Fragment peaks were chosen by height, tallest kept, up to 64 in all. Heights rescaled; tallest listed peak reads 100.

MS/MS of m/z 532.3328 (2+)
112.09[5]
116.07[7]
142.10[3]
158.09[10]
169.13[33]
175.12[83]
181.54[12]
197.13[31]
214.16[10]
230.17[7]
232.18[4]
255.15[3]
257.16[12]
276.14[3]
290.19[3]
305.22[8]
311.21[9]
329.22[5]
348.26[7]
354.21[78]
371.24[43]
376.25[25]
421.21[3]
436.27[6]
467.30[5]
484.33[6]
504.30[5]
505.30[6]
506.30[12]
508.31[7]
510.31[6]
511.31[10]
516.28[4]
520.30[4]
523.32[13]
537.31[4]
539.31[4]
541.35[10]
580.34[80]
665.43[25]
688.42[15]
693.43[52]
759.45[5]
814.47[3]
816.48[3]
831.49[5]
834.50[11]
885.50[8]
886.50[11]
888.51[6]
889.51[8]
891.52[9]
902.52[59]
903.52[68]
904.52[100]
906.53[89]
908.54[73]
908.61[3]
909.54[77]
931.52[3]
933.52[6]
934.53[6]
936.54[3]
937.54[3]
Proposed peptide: (+304.21)-AFGIPVR
Confidence: 0.95
Formula: C44[13C]7H83N11[15N]2O11; Share of listed intensity explained: 39%; Bond coverage: 5 of 6
Assignments: imm(R-NH3) 112.09, y1-NH3 158.09, y1 175.12, y2-NH3 257.16, intact tag 305.22, a1 348.26, y3-NH3 354.21, y3 371.24, b1 376.25, y4-NH3 467.30, y4 484.33, b2 523.32, y5 541.35, b3 580.34, a4 665.43, y6 688.42, b4 693.43

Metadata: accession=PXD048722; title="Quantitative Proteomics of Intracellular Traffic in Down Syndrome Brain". Organism: Mus musculus. The sample: strain: Ts65Dn x B6C3F1 offspring; material: cerebral cortex synaptic fraction; extract: Triton-insoluble synaptic fraction. Proteolysis was carried out with trypsin. MS/MS acquired on Orbitrap Fusion.